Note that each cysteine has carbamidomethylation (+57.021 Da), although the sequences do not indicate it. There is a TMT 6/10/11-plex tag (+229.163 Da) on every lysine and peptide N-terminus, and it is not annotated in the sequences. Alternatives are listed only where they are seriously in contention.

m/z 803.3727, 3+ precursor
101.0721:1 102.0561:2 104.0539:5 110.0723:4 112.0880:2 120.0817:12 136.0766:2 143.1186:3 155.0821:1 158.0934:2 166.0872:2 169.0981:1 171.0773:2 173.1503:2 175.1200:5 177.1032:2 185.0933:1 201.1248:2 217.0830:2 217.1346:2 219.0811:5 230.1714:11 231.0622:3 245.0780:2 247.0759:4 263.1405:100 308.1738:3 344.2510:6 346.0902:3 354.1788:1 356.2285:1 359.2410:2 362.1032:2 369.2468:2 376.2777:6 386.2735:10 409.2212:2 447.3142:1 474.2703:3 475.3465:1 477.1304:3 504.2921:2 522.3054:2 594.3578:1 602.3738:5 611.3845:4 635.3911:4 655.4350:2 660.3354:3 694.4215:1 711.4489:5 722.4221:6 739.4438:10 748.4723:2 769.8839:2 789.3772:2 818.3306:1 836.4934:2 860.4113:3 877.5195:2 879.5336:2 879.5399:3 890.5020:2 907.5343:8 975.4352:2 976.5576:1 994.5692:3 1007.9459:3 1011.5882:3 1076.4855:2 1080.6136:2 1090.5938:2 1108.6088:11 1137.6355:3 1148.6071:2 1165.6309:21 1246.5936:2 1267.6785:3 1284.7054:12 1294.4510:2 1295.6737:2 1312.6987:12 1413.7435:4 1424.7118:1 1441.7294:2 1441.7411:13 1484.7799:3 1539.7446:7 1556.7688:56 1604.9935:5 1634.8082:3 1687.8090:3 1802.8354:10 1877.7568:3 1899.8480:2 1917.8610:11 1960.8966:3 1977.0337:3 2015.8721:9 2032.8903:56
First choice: RPQQPASNGFEDMDDDIPF
P(correct): 0.99
PTMs: only the fixed ones
Elemental formula: C101[13C]4H155N26[15N]O36S
Error: +0.4 ppm
Explained intensity: 79%
Bond coverage: 17 of 18
Neutral mass: 2407.096 Da
Peak identities: 101.0721 = Imm-Q, 102.0561 = Imm-E, 104.0539 = Imm-M, 112.0880 = Imm-R-NH3, 120.0817 = Imm-F, 166.0872 = y1, 169.0981 = internal PA, 217.0830 = internal ED-CO, 219.0811 = internal DM-CO, 230.1714 = intact tag, 231.0622 = internal DD, 245.0780 = internal ED, 247.0759 = internal DM, 263.1405 = y2, 346.0902 = internal DDD, 354.1788 = internal PQQ, 362.1032 = internal DMD, 386.2735 = b1, 477.1304 = internal DMDD, 594.3578 = b3-NH3, 611.3845 = b3, 711.4489 = a4, 722.4221 = b4-NH3, 739.4438 = b4, 769.8839 = b12-H2O++, 836.4934 = b5, 879.5399 = a6, 890.5020 = b6-NH3, 907.5343 = b6, 976.5576 = b7-H2O, 994.5692 = b7, 1007.9459 = b16-H2O++, 1080.6136 = a8, 1090.5938 = b8-H2O, 1108.6088 = b8, 1137.6355 = a9, 1148.6071 = b9-NH3, 1165.6309 = b9, 1284.7054 = a10, 1295.6737 = b10-NH3, 1312.6987 = b10, 1413.7435 = a11, 1424.7118 = b11-NH3, 1441.7411 = b11, 1539.7446 = b12-NH3, 1556.7688 = b12, 1687.8090 = b13, 1802.8354 = b14, 1899.8480 = b15-H2O, 1917.8610 = b15, 2015.8721 = b16-NH3, 2032.8903 = b16

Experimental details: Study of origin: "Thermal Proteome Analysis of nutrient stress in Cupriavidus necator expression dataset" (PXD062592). The sample was obtained from Cupriavidus necator H16. Experimental condition: strain: H16; material: cells. Peptides were generated by digestion with trypsin. MS used: Q Exactive. Note that fragments of known charge are reported as if singly charged.